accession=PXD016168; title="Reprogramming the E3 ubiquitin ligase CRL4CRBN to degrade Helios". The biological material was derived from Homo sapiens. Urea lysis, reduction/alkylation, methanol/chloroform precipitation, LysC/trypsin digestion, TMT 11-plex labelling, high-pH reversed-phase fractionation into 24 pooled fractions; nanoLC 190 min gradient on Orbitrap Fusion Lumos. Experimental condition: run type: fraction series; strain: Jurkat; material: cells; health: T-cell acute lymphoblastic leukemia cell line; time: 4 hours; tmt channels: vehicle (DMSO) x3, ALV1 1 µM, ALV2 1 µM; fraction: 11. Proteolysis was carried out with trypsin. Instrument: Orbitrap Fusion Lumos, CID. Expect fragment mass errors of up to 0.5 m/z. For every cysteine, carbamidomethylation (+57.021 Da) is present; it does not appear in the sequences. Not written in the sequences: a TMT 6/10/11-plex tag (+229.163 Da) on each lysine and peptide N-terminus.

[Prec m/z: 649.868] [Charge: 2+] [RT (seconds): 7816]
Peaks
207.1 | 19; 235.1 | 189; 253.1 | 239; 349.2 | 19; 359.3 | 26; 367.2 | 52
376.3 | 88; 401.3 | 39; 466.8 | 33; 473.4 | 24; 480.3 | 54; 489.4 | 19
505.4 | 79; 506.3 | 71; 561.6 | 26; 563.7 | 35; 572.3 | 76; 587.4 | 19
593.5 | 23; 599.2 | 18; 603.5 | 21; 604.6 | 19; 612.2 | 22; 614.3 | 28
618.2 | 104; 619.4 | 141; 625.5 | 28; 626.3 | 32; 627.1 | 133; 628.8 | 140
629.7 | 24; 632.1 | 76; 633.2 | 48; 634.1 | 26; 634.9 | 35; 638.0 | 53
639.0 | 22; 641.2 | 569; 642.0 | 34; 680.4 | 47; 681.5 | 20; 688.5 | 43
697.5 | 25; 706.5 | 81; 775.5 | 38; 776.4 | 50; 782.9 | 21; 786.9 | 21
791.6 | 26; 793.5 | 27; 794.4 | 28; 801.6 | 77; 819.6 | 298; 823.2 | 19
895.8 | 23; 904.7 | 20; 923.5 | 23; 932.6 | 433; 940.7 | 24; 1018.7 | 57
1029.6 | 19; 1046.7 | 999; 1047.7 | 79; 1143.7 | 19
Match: EFISIINPH
Probability correct: 0.99
Intensity explained: 72%
Bond coverage: 8 of 8
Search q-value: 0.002
Source protein: Microtubule-actin cross-linking factor 1, isoforms 1/2/3/4/5 (MACF1, Q9UPN3)
Position in protein: 2868-2876
Species: Homo sapiens
Specificity: one end was not made by the enzyme
Order not fixed by the main ion series: none
Peak annotations:
* 1046.7 = b7
* 641.2 = precursor-H2O++
* 932.6 = b6
* 819.6 = b5
* 253.1 = y2
* 235.1 = y2-H2O
* 619.4 = b3
* 706.5 = b4
* 1047.7 = b7 isotope
* 801.6 = b5-H2O
* 506.3 = b2
* 1018.7 = a7
* 480.3 = y4
* 367.2 = y3
* 776.4 = y7-NH3
* 680.4 = y6
* 688.5 = b4-H2O
* 775.5 = y7-H2O
* 793.5 = y7
* 359.3 = b1
* 791.6 = a5
* 940.7 = y8
* 923.5 = y8-NH3
* 593.5 = y5
* 681.5 = y6 isotope
* 349.2 = y3-H2O
* 1029.6 = b7-NH3
* 1143.7 = b8